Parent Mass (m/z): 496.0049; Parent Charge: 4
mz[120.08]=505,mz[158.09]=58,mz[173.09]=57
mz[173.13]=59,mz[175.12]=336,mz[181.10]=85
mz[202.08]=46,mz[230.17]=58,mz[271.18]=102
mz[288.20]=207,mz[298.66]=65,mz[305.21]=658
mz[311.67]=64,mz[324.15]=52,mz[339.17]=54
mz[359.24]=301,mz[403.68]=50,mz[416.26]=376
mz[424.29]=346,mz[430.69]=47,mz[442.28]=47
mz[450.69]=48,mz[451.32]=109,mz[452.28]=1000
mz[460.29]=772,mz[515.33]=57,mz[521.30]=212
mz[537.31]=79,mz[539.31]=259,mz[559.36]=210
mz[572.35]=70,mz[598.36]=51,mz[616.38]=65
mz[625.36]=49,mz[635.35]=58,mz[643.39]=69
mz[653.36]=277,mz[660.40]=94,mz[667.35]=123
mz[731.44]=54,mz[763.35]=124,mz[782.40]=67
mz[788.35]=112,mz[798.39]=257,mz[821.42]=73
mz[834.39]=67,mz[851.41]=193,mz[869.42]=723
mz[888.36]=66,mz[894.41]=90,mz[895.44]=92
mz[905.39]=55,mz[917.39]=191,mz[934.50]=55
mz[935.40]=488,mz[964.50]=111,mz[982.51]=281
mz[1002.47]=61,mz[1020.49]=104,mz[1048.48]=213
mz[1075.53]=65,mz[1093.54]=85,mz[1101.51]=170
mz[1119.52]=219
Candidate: [+304.2071]-FSNEEIAMATVTALR and an aluminium ion in place of three protons (+23.958 Da), position not fixed by the fragments - strong
Identified fragments: imm. F at 120.08; y_1-17 at 158.09; internal AT at 173.09; y_1 at 175.12; internal SN at 202.08; y_2-17 at 271.18; y_2 at 288.20; cleaved tag at 305.21; y_3 at 359.24; a_1 at 424.29; y_4-18 at 442.28; b_1 at 452.28; y_4 at 460.29; b_2-18 at 521.30; b_2 at 539.31; y_5 at 559.36; a_3 at 625.36; b_3-18 at 635.35; b_3 at 653.36; y_6 at 660.40; y_7 at 731.44; b_4 at 782.40; b_5-18 at 917.39; b_5 at 935.40; a_6 at 1020.49; b_6 at 1048.48; b_7-18 at 1101.51; b_7 at 1119.52

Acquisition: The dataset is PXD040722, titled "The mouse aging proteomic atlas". Source organism: Mus musculus. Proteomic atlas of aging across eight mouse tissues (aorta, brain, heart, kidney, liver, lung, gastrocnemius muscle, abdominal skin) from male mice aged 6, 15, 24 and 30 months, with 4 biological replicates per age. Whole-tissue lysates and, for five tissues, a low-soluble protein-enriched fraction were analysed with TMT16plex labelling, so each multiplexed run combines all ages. Conditions of this sample: strain: C57BL/6J; genotype: wild type; mixed in run: ages 6, 15, 24 and 30 months. Digested with trypsin. Run on Orbitrap Fusion Lumos.